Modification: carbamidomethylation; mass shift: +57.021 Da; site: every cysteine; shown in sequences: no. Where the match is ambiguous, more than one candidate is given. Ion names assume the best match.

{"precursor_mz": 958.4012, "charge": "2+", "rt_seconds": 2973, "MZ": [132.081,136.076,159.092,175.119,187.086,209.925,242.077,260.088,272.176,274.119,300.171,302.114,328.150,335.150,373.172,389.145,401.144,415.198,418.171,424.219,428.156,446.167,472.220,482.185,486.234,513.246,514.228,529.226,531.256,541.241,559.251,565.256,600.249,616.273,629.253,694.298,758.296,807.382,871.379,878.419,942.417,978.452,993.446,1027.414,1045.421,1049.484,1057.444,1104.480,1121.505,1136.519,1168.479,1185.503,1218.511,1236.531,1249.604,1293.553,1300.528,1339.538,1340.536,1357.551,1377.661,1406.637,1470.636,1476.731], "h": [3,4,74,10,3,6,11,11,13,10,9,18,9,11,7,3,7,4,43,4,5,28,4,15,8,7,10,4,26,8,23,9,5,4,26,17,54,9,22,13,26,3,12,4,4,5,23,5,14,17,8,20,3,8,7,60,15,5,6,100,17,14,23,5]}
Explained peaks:
- imm. W, 159.092
- y1, 175.119
- b3-H2O, 242.077
- b3, 260.088
- int. WL-CO, 272.176
- int. DW-CO, 274.119
- int. WL, 300.171
- int. DW, 302.114
- y2, 335.150
- int. SDW, 389.145
- int. DWL, 415.198
- a4, 418.171
- b4-H2O, 428.156
- b4, 446.167
- int. DWLG, 472.220
- y3, 482.185
- y8++, 529.226
- a5, 531.256
- b5-H2O, 541.241
- b5, 559.251
- y4-CH4SO, 565.256
- b6, 616.273
- y4, 629.253
- y5-CH4SO, 694.298
- y5, 758.296
- y6-CH4SO, 807.382
- y6, 871.379
- y7-CH4SO, 878.419
- y7, 942.417
- y8-CH4SO, 993.446
- b10-H2O, 1027.414
- b10, 1045.421
- y8, 1057.444
- y9-CH4SO, 1121.505
- y9-NH3, 1168.479
- y9, 1185.503
- y10-CH4SO, 1236.531
- y11-CH4SO, 1293.553
- y10, 1300.528
- y11-H2O, 1339.538
- y11-NH3, 1340.536
- y11, 1357.551
- y12-CH4SO, 1406.637
- y12, 1470.636
Potential peptides:
* GSDWLGDQDAIEFM[+15.9949]CR 99%
Modifications: oxidation on M14; Mass error: +0.1 ppm; Intensity explained: 86%; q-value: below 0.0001; Protein: Succinate dehydrogenase flavoprotein subunit (sdhA, Q0K8F9); Protein's organism: Cupriavidus necator; Neutral mass: 1914.788 Da

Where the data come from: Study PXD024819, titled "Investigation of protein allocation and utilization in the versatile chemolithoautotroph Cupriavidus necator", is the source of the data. Taxonomy: Cupriavidus necator H16. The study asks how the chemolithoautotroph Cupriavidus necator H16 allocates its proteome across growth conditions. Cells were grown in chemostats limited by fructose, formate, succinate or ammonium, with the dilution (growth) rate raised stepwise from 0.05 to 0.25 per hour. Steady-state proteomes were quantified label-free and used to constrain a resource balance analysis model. Sample details: strain: H16 (DSM 428); genome: GCA_000009285.2; material: whole cells; setting: chemostat steady state; medium: minimal medium, ammonium limitation (fructose carbon source); dilution rate: 0.20 per hour. Digestion of the proteins employed trypsin. Measured on Q Exactive HF (HCD).